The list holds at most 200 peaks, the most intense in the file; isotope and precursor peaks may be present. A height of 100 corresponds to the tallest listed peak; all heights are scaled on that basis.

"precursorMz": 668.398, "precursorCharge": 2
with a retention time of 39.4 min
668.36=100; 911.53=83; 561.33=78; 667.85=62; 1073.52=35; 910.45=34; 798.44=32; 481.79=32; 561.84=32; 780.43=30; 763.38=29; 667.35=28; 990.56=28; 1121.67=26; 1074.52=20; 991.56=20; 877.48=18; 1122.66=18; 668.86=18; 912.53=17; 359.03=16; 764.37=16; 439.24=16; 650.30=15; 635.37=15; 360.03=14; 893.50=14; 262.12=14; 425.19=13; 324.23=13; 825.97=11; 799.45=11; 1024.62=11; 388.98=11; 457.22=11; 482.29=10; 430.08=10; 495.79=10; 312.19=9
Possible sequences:
- TIPIIYKDFLL (confidence 0.99)
Formula: C67H106N12O16
Monoisotopic mass: 1334.7850 Da
Cleavages seen: 5 of 10
Observed mass: 1334.781 Da
Peptide ends: one end was not made by the enzyme
Stretches of unproven order: T1-I2, K7-L11
Fragment assignments: 312.19 [b3] | 561.33 [y9++] | 561.84 [y9++ isotope] | 635.37 [y5] | 780.43 [y6-H2O] | 798.44 [y6] | 893.50 [y7-H2O] | 911.53 [y7] | 912.53 [y7 isotope] | 1024.62 [y8] | 1121.67 [y9]

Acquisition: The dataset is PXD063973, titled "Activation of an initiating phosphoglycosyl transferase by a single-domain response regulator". Sample: Myxococcus xanthus DK 1622. The sample: strain: DK1622 background; material: cells. Enzyme used for proteolysis: trypsin. Run on Orbitrap Exploris 480, fragmented with HCD.